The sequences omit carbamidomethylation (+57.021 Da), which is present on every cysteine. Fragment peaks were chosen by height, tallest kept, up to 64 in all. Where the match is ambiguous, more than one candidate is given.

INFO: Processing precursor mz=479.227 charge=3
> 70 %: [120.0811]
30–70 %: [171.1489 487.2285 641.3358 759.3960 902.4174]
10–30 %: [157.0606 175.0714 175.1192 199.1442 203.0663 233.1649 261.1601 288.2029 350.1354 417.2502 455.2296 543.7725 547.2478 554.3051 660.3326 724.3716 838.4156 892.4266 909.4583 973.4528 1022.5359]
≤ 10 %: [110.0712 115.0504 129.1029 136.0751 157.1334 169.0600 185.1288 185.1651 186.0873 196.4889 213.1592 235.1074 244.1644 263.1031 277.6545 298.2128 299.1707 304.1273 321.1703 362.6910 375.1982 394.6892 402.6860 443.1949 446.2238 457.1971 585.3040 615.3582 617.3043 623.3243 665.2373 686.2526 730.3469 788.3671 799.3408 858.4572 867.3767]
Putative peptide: SDFLANM[+15.9949]SHEIR
Est. probability: 0.99
PTMs: oxidation on M7
Intensity explained: 66%
Bonds covered: 10 of 11
Neutral mass: 1434.659 Da
Order not shown by the fragments: S1-D2
Peaks accounted for: imm H at 110.0712; imm F at 120.0811; int. LA-28 at 157.1334; a2 at 175.0714; y1 at 175.1192; int. LA at 185.1288; int. AN at 186.0873; b2 at 203.0663; int. FL-28 at 233.1649; int. DF-28 at 235.1074; int. FL at 261.1601; int. DF at 263.1031; y4^2+ at 277.6545; y2 at 288.2029; int. LAN at 299.1707; y5^2+ at 321.1703; b3 at 350.1354; y6-64^2+ at 362.6910; y6^2+ at 394.6892; y3 at 417.2502; y7-17^2+ at 443.1949; y8-64^2+ at 455.2296; y8^2+ at 487.2285; y9^2+ at 543.7725; y4 at 554.3051; y10-64^2+ at 585.3040; y10^2+ at 617.3043; y5-18 at 623.3243; y5 at 641.3358; y6-64 at 724.3716; y6 at 788.3671; y7-64 at 838.4156; y7 at 902.4174; y8-64 at 909.4583; y8 at 973.4528; y9-64 at 1022.5359
Probable co-eluting peptide: VVVLGDAER, charge 2, m/z 479.27; its peaks: b2 at 199.1442; b3 at 298.2128; y3 at 375.1982; y5 at 547.2478; y6 at 660.3326; y7 at 759.3960

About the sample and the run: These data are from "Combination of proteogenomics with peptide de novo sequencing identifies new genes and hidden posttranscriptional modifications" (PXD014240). Source species: Sordaria macrospora. The sample: strain: R19027 (wild type); genotype: wild type; genome: PRJNA391581; material: mycelium; time: 7 days; medium: BMM liquid medium; method: trypsin digestion, pH 8. Cleavage enzyme: trypsin.